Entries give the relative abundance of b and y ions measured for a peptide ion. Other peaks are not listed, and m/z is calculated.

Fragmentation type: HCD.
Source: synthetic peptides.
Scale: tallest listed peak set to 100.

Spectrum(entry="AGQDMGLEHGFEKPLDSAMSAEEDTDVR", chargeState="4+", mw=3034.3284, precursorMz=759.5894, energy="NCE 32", mass=[129.0659,175.1190,257.1244,274.1874,372.1514,389.2143,490.2620,605.2889,701.3154,734.3315,805.8852,863.3741,882.4094,906.9147,934.4113,942.4332,1007.9535,1021.4432,1048.9757,1143.4888,1272.5314,1425.5798], i=[20.5,29.6,13.0,100.0,13.6,15.5,29.1,60.9,5.7,74.6,5.2,75.0,4.9,6.1,49.4,24.5,10.2,60.8,6.1,6.4,11.1,5.1], annotation=["b2","y1","b3","y2","b4","y3","y4","y5","b20+++","y6","b15++","y7","y16++","b17++","y8","b18++","b19++","y9","y19++","b11","b12","y13"])

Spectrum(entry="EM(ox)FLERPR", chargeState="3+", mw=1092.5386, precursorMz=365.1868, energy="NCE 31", mass=[175.1190,214.6400,272.1717,279.1613,335.7034,409.2376,428.2728,482.7553,557.3154,670.3995], i=[10.8,12.3,10.5,15.2,40.9,100.0,1.7,2.5,2.8,1.9], annotation=["y1","y3++","y2","y4++","y5++","y6++","y3","y7++","y4","y5"])

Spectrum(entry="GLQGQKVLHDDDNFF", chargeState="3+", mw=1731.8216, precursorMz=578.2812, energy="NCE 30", mass=[166.0863,171.1128,299.1714,313.1547,481.2825,538.7960,596.3094,653.8229,710.8444,784.3786,824.4988,961.5578], i=[99.1,8.9,7.7,7.2,5.7,8.6,5.6,27.5,100.0,22.4,6.7,4.5], annotation=["y1","b2","b3","y2","b9++","b10++","b11++","b12++","b13++","b14++","b8","b9"])